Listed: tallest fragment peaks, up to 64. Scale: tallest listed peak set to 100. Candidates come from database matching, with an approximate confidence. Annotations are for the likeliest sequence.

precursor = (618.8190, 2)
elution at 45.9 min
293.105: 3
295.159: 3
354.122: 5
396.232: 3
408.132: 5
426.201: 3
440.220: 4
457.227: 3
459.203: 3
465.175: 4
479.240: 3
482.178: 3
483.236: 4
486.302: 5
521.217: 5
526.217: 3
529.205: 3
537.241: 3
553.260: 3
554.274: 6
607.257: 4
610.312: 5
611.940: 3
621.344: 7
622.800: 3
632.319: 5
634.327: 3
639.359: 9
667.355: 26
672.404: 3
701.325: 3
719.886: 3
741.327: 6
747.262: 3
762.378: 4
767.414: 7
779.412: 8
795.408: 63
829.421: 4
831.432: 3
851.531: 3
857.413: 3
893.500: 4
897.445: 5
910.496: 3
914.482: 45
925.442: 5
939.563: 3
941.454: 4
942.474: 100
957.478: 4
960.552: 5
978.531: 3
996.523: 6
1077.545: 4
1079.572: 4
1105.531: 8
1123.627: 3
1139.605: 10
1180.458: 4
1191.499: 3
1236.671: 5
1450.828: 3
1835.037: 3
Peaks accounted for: 295.159 [y2 +YL]; 910.496 [y7]; 483.236 [b3 +YYR]; 554.274 [b4 +A]; 667.355 [b5 +I]; 795.408 [b6 +Q]; 942.474 [b7 +F]; 1105.531 [b8 +Y]; 553.260 [b8^2+]; 893.500 [y7-17]; 537.241 [b4-17]; 925.442 [b7-17]; 639.359 [a5]; 767.414 [a6]; 914.482 [a7]; 1077.545 [a8]; 610.312 [precursor-17^2+]
Interpretation: YYRAIQFYL
Estimated confidence: 99%
Close rivals: none
Theoretical neutral mass: 1235.6339 Da
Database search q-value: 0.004
Protein: Clathrin heavy chain 1 (CLTC, Q00610)
Position in protein: 1404-1412

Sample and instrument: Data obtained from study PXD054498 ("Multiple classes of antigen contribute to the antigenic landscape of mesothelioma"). Organism(s): Homo sapiens. Recorded for this sample: material: pleural effusion cells; clinical group: epithelioid malignant pleural mesothelioma; extract: HLA class I peptides (W6/32 immunoprecipitation). These are peptides measured without any protease digest. MS/MS acquired on Bruker Daltonics timsTOF series.